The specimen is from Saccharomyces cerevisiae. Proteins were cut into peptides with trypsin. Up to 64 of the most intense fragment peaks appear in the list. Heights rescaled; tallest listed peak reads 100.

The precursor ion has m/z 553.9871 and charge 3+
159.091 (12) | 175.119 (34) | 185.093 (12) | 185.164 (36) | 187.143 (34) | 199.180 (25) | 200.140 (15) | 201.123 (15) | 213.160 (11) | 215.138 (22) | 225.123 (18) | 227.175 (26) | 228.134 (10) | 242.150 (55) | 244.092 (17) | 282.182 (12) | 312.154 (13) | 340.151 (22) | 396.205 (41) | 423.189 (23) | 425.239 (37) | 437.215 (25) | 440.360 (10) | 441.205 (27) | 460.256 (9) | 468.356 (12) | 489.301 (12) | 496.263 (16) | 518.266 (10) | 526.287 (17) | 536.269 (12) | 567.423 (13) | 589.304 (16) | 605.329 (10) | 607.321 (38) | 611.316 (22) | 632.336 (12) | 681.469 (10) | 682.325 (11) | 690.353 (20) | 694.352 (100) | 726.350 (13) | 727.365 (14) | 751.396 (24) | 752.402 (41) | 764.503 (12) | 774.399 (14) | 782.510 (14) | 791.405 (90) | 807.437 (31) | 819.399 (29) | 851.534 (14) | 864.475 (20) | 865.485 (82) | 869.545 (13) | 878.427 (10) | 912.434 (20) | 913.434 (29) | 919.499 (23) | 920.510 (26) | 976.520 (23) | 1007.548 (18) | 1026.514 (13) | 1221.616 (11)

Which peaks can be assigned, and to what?
y1 (175.119), y3 (437.215), y5 (607.321), y6 (694.352), y7 (791.405), y7(2+) (396.205), y8 (878.427), b4 (468.356), b5 (567.423), b7 (681.469), b8 (782.510), b9 (869.545), y5-H2O (589.304), b8-H2O (764.503), b9-H2O (851.534), a4 (440.360)

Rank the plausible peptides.
KLLIVGGTSPSGLFDR
Reliability: 0.99

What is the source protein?
tRNA wybutosine-synthesizing protein 4 (PPM2, Q08282), residues 609 to 624.

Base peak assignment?
The peak at m/z 694.352 is the ion y6, which here means the last 6 residues (SGLFDR), charge 1+.

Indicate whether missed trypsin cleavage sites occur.
1; cleavage was missed after K1.